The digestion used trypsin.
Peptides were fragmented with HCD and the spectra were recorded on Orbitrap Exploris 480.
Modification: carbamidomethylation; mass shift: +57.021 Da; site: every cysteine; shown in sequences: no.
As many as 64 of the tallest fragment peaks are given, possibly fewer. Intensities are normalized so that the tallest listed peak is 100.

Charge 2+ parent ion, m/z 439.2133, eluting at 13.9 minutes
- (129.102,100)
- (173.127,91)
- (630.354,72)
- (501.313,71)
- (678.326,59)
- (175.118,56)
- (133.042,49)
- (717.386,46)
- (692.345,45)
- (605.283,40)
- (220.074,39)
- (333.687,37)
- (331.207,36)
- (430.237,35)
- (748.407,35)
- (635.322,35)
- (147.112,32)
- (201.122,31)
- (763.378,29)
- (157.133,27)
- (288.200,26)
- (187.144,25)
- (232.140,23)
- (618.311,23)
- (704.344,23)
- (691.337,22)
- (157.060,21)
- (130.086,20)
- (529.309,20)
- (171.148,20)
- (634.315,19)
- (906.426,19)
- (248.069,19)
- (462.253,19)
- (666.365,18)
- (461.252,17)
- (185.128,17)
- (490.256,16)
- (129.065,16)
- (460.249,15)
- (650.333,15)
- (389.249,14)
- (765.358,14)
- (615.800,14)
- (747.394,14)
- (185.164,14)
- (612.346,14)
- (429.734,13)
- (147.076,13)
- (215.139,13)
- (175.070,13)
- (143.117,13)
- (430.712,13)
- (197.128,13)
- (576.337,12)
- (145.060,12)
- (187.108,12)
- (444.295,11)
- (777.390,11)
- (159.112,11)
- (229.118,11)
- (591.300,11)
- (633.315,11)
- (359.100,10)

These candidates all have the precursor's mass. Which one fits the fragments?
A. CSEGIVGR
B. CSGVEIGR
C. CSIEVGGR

A, i.e. CSEGIVGR.

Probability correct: 99%
Fragment ions: 133.042: a1; 175.118: y1; 220.074: a2; 232.140: y2; 248.069: b2; 331.207: y3; 359.100: b3-H2O; 444.295: y4; 501.313: y5; 612.346: y6-H2O; 630.354: y6; 717.386: y7